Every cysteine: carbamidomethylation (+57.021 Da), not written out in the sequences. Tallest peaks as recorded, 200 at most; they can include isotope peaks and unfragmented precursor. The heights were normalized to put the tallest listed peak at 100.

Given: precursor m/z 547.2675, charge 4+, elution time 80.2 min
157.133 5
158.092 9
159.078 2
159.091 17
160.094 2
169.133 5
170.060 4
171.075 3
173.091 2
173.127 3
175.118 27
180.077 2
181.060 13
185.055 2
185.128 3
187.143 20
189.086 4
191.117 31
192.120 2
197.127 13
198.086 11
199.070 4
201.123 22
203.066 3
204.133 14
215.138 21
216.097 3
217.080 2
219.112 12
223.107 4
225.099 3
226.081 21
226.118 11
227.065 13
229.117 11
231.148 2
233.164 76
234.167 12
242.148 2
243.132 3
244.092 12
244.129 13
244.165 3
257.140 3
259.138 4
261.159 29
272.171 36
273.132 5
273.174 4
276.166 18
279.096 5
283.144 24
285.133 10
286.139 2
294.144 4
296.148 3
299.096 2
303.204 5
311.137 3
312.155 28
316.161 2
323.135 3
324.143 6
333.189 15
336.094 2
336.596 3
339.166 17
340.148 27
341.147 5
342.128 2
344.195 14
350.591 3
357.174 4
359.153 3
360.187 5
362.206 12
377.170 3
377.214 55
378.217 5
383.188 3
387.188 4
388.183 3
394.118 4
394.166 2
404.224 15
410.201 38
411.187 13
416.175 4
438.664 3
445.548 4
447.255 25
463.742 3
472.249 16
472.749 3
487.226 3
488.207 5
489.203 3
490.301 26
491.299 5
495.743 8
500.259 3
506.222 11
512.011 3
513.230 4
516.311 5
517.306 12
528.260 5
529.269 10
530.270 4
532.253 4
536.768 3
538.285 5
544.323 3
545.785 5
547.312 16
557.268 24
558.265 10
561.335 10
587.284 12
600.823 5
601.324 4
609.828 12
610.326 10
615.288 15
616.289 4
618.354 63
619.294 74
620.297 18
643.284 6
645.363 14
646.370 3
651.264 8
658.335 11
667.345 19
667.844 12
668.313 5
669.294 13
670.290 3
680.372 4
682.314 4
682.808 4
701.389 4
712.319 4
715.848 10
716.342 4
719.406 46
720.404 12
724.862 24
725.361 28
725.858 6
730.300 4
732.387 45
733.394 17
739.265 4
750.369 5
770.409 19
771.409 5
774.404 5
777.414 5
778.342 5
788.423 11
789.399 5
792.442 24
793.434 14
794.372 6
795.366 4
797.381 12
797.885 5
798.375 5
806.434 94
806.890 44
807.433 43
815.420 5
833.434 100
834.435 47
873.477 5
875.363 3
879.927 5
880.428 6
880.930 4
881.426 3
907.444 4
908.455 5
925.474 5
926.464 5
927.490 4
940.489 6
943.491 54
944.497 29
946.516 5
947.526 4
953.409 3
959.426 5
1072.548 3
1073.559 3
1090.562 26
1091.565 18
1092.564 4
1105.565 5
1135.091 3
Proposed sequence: QDIAFYDDKFHSTGALTTR
Conf.: 99%
Modifications: none
Share of listed intensity explained: 50%
Backbone bonds with an ion: 16 of 18
Observed mass: 2185.041 Da
Fragment annotation:
m/z 157.13: IA-CO internal
m/z 158.09: y1-NH3
m/z 159.08: TG internal
m/z 171.08: ST-H2O internal
m/z 175.12: y1
m/z 185.13: IA internal
m/z 187.14: LT-CO internal
m/z 189.09: ST internal
m/z 191.12: AF-CO internal
m/z 192.12: AF-CO internal 13C
m/z 197.13: LT-H2O internal
m/z 201.12: DI-CO internal
m/z 215.14: LT internal
m/z 216.10: a2
m/z 219.11: AF internal
m/z 225.10: HS internal
m/z 226.08: b2-H2O
m/z 227.07: b2-NH3
m/z 229.12: DI internal
m/z 242.15: GAL internal
m/z 244.09: b2
m/z 244.13: DK internal
m/z 257.14: FH-CO internal
m/z 259.14: y2-NH3
m/z 276.17: y2
m/z 279.10: YD internal
m/z 283.14: FY-CO internal
m/z 285.13: FH internal
m/z 286.14: FH internal 13C
m/z 311.14: FY internal
m/z 339.17: b3-H2O
m/z 340.15: b3-NH3
m/z 357.17: b3
m/z 359.15: DDK internal
m/z 360.19: y3-NH3
m/z 377.21: y3
m/z 378.22: y3 13C
m/z 410.20: b4-H2O
m/z 411.19: b4-NH3
m/z 463.74: y9-NH3^2+
m/z 472.25: y9^2+
m/z 472.75: y9^2+ 13C
m/z 490.30: y4
m/z 500.26: KFHS internal
m/z 506.22: DDKF internal
m/z 557.27: b5-H2O
m/z 561.34: y5
m/z 600.82: y11-H2O^2+
m/z 601.32: y11-H2O^2+ 13C
m/z 609.83: y11^2+
m/z 610.33: y11^2+ 13C
m/z 618.35: y6
m/z 658.34: y12-H2O^2+
m/z 667.35: y12^2+
m/z 667.84: y12^2+ 13C
m/z 701.39: y7-H2O
m/z 715.85: y13-H2O^2+
m/z 719.41: y7
m/z 720.40: y7 13C
m/z 724.86: y13^2+
m/z 725.36: y13^2+ 13C
m/z 725.86: y13^2+ 13C2
m/z 788.42: y8-H2O
m/z 789.40: y8-NH3
m/z 797.38: y14-H2O^2+
m/z 797.89: y14-H2O^2+ 13C
m/z 806.43: y8
m/z 807.43: y8 13C
m/z 879.93: y15^2+
m/z 880.43: y15^2+ 13C
m/z 880.93: y15^2+ 13C2
m/z 881.43: y15^2+ 13C3
m/z 925.47: y9-H2O
m/z 926.46: y9-NH3
m/z 943.49: y9
m/z 944.50: y9 13C
m/z 1072.55: y10-H2O
m/z 1073.56: y10-H2O 13C
m/z 1090.56: y10
m/z 1091.57: y10 13C
m/z 1092.56: y10 13C2

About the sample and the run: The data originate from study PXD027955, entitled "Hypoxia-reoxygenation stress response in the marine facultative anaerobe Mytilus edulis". Taxonomy: Mytilus edulis. Experimental condition: material: digestive gland mitochondria; extract: phosphoprotein enrichment; treatment: hypoxia-reoxygenation (10 min anoxia, 15 min reoxygenation). For digestion, trypsin was used. Data acquired on Q Exactive.